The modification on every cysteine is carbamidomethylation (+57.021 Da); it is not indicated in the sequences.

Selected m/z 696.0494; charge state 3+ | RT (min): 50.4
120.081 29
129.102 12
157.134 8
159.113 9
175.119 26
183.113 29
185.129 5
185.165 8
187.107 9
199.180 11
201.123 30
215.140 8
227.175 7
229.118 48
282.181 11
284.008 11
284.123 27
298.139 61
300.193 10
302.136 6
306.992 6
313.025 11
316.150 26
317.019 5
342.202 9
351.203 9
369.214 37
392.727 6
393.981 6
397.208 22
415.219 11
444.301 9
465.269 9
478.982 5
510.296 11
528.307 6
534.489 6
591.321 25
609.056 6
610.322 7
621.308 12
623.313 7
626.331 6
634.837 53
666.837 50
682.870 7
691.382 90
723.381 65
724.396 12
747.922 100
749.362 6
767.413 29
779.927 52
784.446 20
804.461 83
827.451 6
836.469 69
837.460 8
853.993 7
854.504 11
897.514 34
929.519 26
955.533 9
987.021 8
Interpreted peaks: 747.922: y14-64(2+); 691.382: y13-64(2+); 804.461: y15-64(2+); 836.469: y15(2+); 723.381: y13(2+); 298.139: b3-18; 634.837: y12-64(2+); 779.927: y14(2+); 666.837: y12(2+); 229.118: b2; 897.514: y8; 201.123: a2; 767.413: y7-17; 284.123: internal DSV-18; 175.119: y1; 316.150: b3; 929.519: y17(2+); 591.321: y11-64(2+); 397.208: b4-18; 784.446: y7; 510.296: b5-18; 415.219: b4; 282.181: internal SVL-18; 199.180: internal LL-28; 300.193: internal SVL; 159.113: internal SV-28; 187.107: internal SV; 444.301: y3; 987.021: y18(2+); 227.175: internal LL; 623.313: y11(2+); 827.451: y15-18(2+); 302.136: internal DSV; 392.727: y7(2+); 528.307: b5
Shortlist:
#1 LDSVLLLSSM(+15.99)NLPGGELRR (99%)
Molecular formula: C89H156N26O29S; Calculated mass: 2085.1252 Da; Error: +0.5 ppm; Explained intensity: 78%; Order taken from the database: S9-N11, P13-E16, L17-R18

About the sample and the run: The material is from Homo sapiens. The proteins were cleaved with trypsin. MS2 fragmentation method: HCD.